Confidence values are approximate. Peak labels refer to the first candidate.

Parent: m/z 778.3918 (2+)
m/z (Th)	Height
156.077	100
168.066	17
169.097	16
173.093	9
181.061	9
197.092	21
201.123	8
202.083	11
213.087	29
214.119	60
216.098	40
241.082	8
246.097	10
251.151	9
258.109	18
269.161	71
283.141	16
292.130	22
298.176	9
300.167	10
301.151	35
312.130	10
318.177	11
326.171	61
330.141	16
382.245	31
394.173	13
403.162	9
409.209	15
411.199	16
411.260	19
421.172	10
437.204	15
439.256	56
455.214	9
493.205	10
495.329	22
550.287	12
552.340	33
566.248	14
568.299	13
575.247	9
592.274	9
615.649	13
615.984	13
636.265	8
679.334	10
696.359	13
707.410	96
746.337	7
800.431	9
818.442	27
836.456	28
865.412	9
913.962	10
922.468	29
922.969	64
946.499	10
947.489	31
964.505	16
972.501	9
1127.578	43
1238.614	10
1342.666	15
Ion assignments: 156.077 y1 | 197.092 b2-17 | 202.083 int. NS | 213.087 int. PD | 214.119 b2 | 216.098 int. SQ | 251.151 y2-18 | 258.109 int. QE | 269.161 y2 | 283.141 b3-18 | 292.130 int. QY | 301.151 b3 | 312.130 int. NSQ-18 | 326.171 int. PDI | 330.141 int. NSQ | 382.245 y3 | 403.162 int. YQE-18 | 411.199 b4-18 | 421.172 int. YQE | 439.256 int. PDII | 455.214 int. EPDI | 493.205 int. NSQY | 495.329 y4 | 552.340 int. PDIII | 575.247 b5-17 | 592.274 b5 | 707.410 y6 | 818.442 y7-18 | 836.456 y7 | 946.499 y8-18 | 947.489 y8-17 | 964.505 y8 | 1127.578 y9 | 1238.614 y10-17 | 1342.666 y11
Suggested sequence: VNSQYQEPDIIIH - 0.99
Modified residues: none; Molecular formula: C69H106N18O23; Theoretical neutral mass: 1554.7678 Da; Precursor error: +0.8 ppm; Explained intensity: 72%; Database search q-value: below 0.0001; Protein's organism: Mus musculus; Observed mass: 1554.769 Da; Residues the ladder does not order: V1-N2, P8-D9

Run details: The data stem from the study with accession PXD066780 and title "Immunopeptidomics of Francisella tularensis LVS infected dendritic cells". Was there a digestion step? No, the peptides were measured without protease treatment. Mass spectrometer: Q Exactive.